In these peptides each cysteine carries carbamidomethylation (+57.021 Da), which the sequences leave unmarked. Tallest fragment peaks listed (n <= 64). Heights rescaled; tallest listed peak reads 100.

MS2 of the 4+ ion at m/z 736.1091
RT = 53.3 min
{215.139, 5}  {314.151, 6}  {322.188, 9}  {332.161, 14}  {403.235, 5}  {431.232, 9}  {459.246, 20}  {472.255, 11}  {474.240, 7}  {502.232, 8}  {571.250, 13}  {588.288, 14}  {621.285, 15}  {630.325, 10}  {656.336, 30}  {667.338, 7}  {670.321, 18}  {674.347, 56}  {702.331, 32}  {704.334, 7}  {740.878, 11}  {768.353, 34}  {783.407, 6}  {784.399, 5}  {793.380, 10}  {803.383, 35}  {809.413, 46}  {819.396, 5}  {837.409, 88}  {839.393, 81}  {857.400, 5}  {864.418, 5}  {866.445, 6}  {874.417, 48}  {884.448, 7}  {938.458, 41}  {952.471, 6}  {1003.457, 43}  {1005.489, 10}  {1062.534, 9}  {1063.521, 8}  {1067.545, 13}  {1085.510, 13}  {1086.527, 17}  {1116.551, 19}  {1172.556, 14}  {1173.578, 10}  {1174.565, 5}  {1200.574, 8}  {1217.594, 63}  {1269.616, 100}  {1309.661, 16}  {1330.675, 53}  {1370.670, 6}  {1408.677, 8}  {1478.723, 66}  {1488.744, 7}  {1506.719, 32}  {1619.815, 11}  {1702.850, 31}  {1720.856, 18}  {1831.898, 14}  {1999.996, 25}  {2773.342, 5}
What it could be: no reliable match

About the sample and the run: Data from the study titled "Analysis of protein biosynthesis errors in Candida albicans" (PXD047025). The sample was taken from Candida albicans. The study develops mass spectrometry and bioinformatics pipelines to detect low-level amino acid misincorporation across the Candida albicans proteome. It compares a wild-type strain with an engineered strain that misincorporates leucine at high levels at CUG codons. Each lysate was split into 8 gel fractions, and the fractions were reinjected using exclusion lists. The digest was prepared with trypsin. MS used: Q Exactive.